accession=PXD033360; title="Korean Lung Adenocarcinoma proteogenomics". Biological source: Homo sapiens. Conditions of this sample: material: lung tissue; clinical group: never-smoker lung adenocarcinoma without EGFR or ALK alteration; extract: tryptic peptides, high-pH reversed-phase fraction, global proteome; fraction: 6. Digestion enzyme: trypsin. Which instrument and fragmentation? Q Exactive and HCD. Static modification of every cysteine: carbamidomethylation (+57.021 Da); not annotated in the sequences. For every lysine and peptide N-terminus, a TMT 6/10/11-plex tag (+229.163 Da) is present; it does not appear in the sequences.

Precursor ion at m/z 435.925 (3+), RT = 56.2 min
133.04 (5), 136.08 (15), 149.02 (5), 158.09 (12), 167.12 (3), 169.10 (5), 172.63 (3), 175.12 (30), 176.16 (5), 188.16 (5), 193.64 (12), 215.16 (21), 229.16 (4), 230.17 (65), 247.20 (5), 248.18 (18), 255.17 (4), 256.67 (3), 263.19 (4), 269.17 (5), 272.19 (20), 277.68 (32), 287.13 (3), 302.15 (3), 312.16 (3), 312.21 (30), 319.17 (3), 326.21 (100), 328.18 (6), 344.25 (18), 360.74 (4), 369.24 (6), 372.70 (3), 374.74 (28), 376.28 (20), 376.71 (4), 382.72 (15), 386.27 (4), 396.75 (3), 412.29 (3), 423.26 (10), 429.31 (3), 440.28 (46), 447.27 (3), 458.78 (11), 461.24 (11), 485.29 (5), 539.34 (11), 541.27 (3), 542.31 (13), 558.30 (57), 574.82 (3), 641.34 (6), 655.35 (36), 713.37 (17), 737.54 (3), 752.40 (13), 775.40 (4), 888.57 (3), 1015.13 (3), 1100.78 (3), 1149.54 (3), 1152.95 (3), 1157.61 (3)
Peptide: RAPPPPAAGSR, probability 99%
Mods: only the fixed ones
Molecular formula: C54[13C]4H97N18[15N]O15
Calculated monoisotopic mass: 1304.7516 Da
Matched intensity: 63%
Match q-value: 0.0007
Observed mass: 1304.753 Da
Order not shown by the fragments: G9-S10
Labelled peaks: 175.12 [y1]; 319.17 [y3]; 461.24 [y5]; 558.30 [y6]; 655.35 [y7]; 328.18 [y7^2]; 752.40 [y8]; 376.71 [y8^2]; 386.27 [b1]; 193.64 [b1^2]; 229.16 [b2^2]; 277.68 [b3^2]; 326.21 [b4^2]; 374.74 [b5^2]; 423.26 [b6^2]; 458.78 [b7^2]; 158.09 [y1-17]; 302.15 [y3-17]; 541.27 [y6-17]; 440.28 [b2-17]; 269.17 [b3-17^2]; 485.29 [b8-18^2]; 429.31 [a2]; 169.10 [int AP]; 287.13 [int AAGS]; 230.17 [cleaved tag]